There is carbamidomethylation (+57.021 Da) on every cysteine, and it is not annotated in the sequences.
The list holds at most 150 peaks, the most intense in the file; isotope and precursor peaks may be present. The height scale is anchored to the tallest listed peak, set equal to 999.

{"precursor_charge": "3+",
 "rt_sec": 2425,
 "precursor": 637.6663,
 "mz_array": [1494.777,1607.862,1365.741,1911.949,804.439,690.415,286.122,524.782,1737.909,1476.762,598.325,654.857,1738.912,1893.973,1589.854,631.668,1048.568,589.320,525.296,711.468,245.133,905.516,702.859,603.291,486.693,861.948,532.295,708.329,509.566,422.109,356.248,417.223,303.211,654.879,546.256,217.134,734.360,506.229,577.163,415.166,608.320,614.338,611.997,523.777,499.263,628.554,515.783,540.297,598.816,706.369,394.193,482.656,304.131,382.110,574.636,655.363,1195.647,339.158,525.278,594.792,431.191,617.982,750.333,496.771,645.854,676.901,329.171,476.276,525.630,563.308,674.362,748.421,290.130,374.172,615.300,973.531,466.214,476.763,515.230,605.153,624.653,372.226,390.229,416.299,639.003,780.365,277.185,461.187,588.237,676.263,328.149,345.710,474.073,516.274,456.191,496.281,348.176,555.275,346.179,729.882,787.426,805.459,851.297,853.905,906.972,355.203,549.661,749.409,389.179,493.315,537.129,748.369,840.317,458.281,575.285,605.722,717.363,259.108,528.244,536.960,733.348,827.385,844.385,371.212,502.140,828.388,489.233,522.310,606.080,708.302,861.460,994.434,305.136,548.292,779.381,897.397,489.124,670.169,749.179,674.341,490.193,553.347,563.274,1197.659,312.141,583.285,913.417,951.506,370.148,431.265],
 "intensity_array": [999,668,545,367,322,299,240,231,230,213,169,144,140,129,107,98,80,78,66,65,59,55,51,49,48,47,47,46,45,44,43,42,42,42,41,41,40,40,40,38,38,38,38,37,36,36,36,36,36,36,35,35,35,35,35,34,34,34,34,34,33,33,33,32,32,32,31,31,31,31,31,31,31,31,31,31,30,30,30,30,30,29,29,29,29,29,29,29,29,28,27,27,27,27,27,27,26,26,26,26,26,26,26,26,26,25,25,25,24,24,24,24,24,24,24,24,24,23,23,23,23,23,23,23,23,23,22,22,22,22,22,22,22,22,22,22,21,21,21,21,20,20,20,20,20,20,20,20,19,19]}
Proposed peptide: ATMIEGLFGSVDHHLKR
Conf.: high
Monoisotopic mass: 1909.9833 Da
Precursor mass error: -3.2 ppm
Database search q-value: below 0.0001
Source protein: Acyl-CoA dehydrogenase, short-chain specific (CCNA_01369, A0A0H3C7X5)
Position in protein: 353-369
Measured neutral mass: 1909.977 Da
Residues the ladder does not order: A1-M3, S10-V11, K16-R17
Ions assigned: y(13) at 1494.777 | y(14) at 1607.862 | y(12) at 1365.741 | y(14) 2+ at 804.439 | y(5) at 690.415 | b(3)-H2O at 286.122 | y(9) 2+ at 524.782 | y(13)-H2O at 1476.762 | y(10) 2+ at 598.325 | y(11) 2+ at 654.857 | y(14)-H2O at 1589.854 | parent-H2O 3+ at 631.668 | y(9) at 1048.568 | y(10)-H2O 2+ at 589.320 | internal MI at 245.133 | b(6) at 603.291 | b(4) at 417.223 | y(2) at 303.211 | b(5) at 546.256 | y(9)-H2O 2+ at 515.783 | b(3) at 304.131 | y(11) 2+ iso1 at 655.363 | y(10) at 1195.647 | y(11)-H2O 2+ at 645.854 | y(12)-H2O 2+ at 674.362 | y(8)-H2O at 973.531 | y(3) at 416.299 | y(4) 2+ at 277.185 | y(5) 2+ at 345.710 | y(9)-NH3 2+ at 516.274 | y(8) 2+ at 496.281 | internal TMI at 346.179 | y(6)-H2O at 787.426 | y(6) at 805.459 | b(14) 2+ at 748.369 | a(6) at 575.285 | b(5)-H2O at 528.244 | y(15)-NH3 2+ at 861.460

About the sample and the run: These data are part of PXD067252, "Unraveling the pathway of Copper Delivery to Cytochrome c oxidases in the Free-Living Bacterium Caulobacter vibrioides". The sample analysed here came from Caulobacter vibrioides NA1000. Protease: trypsin. The instrument was timsTOF Pro.